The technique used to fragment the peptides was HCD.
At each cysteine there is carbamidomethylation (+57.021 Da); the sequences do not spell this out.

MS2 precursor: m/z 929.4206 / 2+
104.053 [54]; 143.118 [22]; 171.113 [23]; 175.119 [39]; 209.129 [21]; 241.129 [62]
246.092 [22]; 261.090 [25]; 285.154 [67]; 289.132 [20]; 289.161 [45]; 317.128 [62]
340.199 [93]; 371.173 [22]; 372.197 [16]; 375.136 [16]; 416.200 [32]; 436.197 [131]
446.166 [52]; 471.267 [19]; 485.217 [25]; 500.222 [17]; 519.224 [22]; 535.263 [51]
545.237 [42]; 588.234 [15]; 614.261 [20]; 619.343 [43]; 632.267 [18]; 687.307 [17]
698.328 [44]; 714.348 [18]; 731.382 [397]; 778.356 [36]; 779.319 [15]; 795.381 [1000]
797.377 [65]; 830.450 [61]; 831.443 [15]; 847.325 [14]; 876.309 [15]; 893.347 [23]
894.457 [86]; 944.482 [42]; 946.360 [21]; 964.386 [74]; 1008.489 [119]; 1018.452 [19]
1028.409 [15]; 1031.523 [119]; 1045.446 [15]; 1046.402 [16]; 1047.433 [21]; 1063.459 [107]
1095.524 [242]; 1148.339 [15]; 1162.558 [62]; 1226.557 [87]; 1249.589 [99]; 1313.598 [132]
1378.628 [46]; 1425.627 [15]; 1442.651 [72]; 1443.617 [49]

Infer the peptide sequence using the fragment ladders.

With a charge of 2+, the precursor at m/z 929.4206 amounts to 1856.827 Da as a neutral molecule.

Reading from the C-terminal end, the y series starts at water plus a proton (19.018):
y1 175.119: +156.101 = R
y2 289.161: +114.042 = N
y3 436.197: +147.036 = M(+15.99)
y4 535.263: +99.066 = V
y5 698.328: +163.065 = Y
y6 795.381: +97.053 = P
y7 894.457: +99.076 = V
y8 1008.489: +114.032 = N
y9 1095.524: +87.035 = S
y10 1226.557: +131.033 = M
y11 1313.598: +87.041 = S
y12 1442.651: +129.053 = E
Taking the last y ion from MH+ leaves 415.18 = a gap (residues unknown)

b ladder, read from the N-terminal end, beginning with a proton (1.007):
b2 171.113: +170.106 = a gap that may be A + V, or G + L/I (this step gives no order)
b? 285.154: +114.041 = tentatively N, or G + G
b? 416.200: +131.046 = M
b? 545.237: +129.037 = E
b? 632.267: +87.030 = S
b? 964.386: +332.119 = a gap (residues unknown)
b? 1063.459: +99.073 = V

Reading, N- to C-terminus: <170.106><114.041>MESMSNVPYVM[Oxidation]NR (unresolved stretches are given as masses).

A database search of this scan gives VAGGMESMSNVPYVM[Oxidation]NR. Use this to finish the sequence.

170.106 = VA (calculated 170.106)
114.041 = GG (calculated 114.043)
Whole peptide: calculated 1856.822 Da, measured 1856.827.

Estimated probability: 0.99
Peaks accounted for:
175.119  y(1)
289.161  y(2)
436.197  y(3)
535.263  y(4)
698.328  y(5)
795.381  y(6)
894.457  y(7)
1008.489  y(8)
1095.524  y(9)
1226.557  y(10)
1313.598  y(11)
1442.651  y(12)
171.113  b(2)
285.154  b(4)
416.200  b(5)
545.237  b(6)
632.267  b(7)
964.386  b(10)
1063.459  b(11)
372.197  y(3)-CH4SO
471.267  y(4)-CH4SO
731.382  y(6)-CH4SO
778.356  y(6)-NH3
830.450  y(7)-CH4SO
1031.523  y(9)-CH4SO
1425.627  y(12)-NH3
614.261  b(7)-H2O
946.360  b(10)-H2O
1045.446  b(11)-H2O
143.118  a(2)
246.092  internal GGM
261.090  internal ME
317.128  internal AGGM
375.136  internal GGME
104.053  immonium M